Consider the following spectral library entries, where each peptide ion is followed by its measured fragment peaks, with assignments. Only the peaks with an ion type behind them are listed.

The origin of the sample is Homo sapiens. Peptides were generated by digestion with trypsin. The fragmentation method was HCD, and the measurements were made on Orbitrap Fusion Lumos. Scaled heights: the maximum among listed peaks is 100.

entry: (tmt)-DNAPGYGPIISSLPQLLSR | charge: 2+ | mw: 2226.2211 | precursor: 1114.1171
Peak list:
[175.1182,32] (y1)
[226.1177,13] (int(APG))
[230.1696,29] (cleaved tag)
[339.2033,14] (int(LPQ))
[345.1959,36] (b1)
[431.2428,15] (a2)
[459.2399,65] (b2)
[502.2815,71] (a3)
[530.2764,100] (b3)
[627.3280,12] (b4)
[684.3506,21] (b5)
[713.4294,46] (y6)
[819.4191,28] (a6)
[847.4138,44] (b6)
[1000.5787,44] (y9)
[1105.1095,32] (p-18^2)
[1105.6045,61] (p-17^2)
[1227.6549,17] (b10)
[1323.8011,35] (y12)
[1380.8187,54] (y13)
[1514.8082,14] (b13)
[1697.9581,54] (y16)
Confidence: 99%

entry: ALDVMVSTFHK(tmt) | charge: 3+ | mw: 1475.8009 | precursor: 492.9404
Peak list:
[110.0713,17] (immonium H)
[120.0808,16] (immonium F)
[157.1337,95] (a2)
[169.0973,4] (int(VS-18))
[185.1286,23] (b2)
[187.1078,50] (int(VS))
[201.1240,5] (int(LD-28))
[203.1214,33] (int(VM-28))
[215.1029,30] (int(DV))
[229.1189,10] (int(LD))
[230.1706,38] (cleaved tag)
[231.1163,17] (int(VM))
[257.1715,37] (y2^2)
[285.1349,4] (int(FH))
[300.1559,32] (b3)
[318.1476,7] (int(MVS))
[330.7061,19] (y3^2)
[346.1443,27] (int(DVM))
[376.2770,100] (y1)
[381.2306,13] (y4^2)
[415.7426,4] (y5-18^2)
[424.7465,37] (y5^2)
[445.2147,9] (int(DVMV))
[474.2787,19] (y6^2)
[495.3257,4] (y2-18)
[513.3357,88] (y2)
[530.7964,4] (y7-18^2)
[539.8007,28] (y7^2)
[589.3358,9] (y8^2)
[646.8507,8] (y9^2)
[660.4038,39] (y3)
[761.4484,21] (y4)
[830.4758,7] (y5-18)
[848.4834,73] (y5)
[947.5522,21] (y6)
[1078.5962,7] (y7)
Confidence: 99%

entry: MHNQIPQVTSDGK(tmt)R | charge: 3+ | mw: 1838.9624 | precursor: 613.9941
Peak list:
[110.0711,19] (immonium H)
[175.1187,5] (y1)
[226.1185,10] (int(PQ))
[230.1699,5] (cleaved tag)
[241.1118,12] (a2)
[243.1088,22] (int(NQ))
[252.1091,6] (int(HN))
[269.1068,51] (b2)
[295.2030,21] (y3^2)
[325.1875,3] (int(PQV))
[356.1933,6] (int(NQI))
[365.1401,3] (b3-18)
[366.1235,3] (b3-17)
[380.1676,4] (int(HNQ))
[383.1504,10] (b3)
[446.7577,3] (y6^2)
[493.2542,3] (int(HNQI))
[511.2090,9] (b4)
[560.3198,3] (y8^2)
[570.3157,7] (y13^3)
[572.3718,3] (y3-17)
[589.3990,17] (y3)
[596.2993,3] (a5)
[599.8411,3] (y9-18^2)
[600.3356,3] (y9-17^2)
[608.8472,100] (y9^2)
[624.2910,4] (b5)
[628.2946,3] (int(PQVTSD))
[665.3888,14] (y10^2)
[720.9049,4] (y11-17^2)
[729.4178,6] (y11^2)
[777.9278,5] (y12-17^2)
[786.4395,21] (y12^2)
[791.4569,3] (y5)
[875.4808,3] (y6-17)
[892.5063,8] (y6)
[991.5748,6] (y7)
[1119.6295,3] (y8)
[1198.6659,3] (y9-18)
[1199.6570,6] (y9-17)
[1216.6833,34] (y9)
Confidence: 99%